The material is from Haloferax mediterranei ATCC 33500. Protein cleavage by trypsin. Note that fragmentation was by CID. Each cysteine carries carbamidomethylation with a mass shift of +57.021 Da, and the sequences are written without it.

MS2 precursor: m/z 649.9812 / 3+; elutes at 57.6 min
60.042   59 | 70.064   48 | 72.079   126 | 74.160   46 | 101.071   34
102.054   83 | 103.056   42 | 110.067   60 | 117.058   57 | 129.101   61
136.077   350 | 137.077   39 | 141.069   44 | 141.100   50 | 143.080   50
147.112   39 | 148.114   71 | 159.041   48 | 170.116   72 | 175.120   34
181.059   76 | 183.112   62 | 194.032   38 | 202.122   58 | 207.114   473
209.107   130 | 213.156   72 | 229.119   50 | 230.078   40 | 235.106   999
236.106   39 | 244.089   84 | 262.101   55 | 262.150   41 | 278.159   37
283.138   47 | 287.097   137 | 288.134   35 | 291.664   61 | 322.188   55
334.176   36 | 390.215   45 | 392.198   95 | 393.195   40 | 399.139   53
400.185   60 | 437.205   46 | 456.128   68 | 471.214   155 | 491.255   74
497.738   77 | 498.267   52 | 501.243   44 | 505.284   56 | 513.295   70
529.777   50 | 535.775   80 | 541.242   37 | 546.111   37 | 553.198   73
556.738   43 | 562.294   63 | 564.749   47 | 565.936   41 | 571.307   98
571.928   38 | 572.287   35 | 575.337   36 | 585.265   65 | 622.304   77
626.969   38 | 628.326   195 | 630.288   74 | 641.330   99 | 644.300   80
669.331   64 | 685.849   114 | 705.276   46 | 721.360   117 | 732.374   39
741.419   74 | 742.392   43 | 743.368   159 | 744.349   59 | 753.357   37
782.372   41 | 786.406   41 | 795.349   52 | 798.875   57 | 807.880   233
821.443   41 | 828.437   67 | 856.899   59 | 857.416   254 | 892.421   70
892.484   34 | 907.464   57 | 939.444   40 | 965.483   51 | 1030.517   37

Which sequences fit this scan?
AYVEDNDIHAVVMGTTGR
Probability correct: 0.99

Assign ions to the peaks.
175.120  y1 +R
491.255  y5
622.304  y6 +M
721.360  y7 +V
571.307  y11(2+)
685.849  y13(2+) +ND
743.368  y14(2+) +D
807.880  y15(2+) +E
857.416  y16(2+) +V
235.106  b2 +AY
334.176  b3 +V
564.749  b10(2+)
209.107  y4-17(2+)
798.875  y15-18(2+)
207.114  a2
644.300  prec-17(3+)
229.119  int VE
230.078  int DN
322.188  int IHA
72.079  immonium V
102.054  immonium E
136.077  immonium Y

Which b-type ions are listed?
b2, b3 and b10.